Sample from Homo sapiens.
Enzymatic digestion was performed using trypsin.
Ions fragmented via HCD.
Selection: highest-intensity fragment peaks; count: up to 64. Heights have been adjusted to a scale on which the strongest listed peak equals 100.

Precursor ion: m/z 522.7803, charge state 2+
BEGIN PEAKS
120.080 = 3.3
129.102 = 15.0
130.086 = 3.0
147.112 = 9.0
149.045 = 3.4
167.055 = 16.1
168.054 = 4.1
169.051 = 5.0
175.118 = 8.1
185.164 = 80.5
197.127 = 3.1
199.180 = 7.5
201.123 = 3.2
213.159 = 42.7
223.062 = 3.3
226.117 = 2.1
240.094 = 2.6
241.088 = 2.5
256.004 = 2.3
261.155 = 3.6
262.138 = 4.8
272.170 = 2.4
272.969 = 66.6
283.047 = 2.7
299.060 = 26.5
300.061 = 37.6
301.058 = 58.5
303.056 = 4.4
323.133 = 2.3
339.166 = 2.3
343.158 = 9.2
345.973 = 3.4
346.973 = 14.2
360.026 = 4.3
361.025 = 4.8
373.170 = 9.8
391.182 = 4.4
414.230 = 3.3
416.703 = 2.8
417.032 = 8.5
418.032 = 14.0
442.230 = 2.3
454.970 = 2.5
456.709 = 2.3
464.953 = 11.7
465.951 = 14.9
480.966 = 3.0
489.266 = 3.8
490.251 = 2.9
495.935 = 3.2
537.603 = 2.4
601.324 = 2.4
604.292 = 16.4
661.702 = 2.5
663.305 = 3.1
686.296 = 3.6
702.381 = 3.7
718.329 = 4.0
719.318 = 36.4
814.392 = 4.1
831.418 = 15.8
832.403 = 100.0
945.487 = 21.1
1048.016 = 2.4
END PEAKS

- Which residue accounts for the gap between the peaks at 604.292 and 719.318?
  The spacing of 115.026 matches aspartate (D), whose residue mass is 115.027.

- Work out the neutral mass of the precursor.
  From (m/z − 1.00728) × 2 we get 1043.546 Da.

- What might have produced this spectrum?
  VLLDNVEN(+0.98)K
ID confidence: near certain

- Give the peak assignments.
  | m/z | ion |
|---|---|
| 147.11 | y1 |
| 262.14 | y2 |
| 391.18 | y3 |
| 490.25 | y4 |
| 604.29 | y5 |
| 719.32 | y6 |
| 832.40 | y7 |
| 416.70 | y7^2+ |
| 945.49 | y8 |
| 213.16 | b2 |
| 129.10 | y1-H2O |
| 130.09 | y1-NH3 |
| 373.17 | y3-H2O |
| 814.39 | y7-H2O |
| 185.16 | a2 |
| 343.16 | int LDN |
| 442.23 | int LDNV |

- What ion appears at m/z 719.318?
  The peak at m/z 719.318 comes from y6, that is, the last 6 residues (DNVENK), charge 1+.

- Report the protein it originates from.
  Ubiquitin carboxyl-terminal hydrolase 7 (USP7, Q93009), residues 302 to 310.

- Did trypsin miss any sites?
  None present.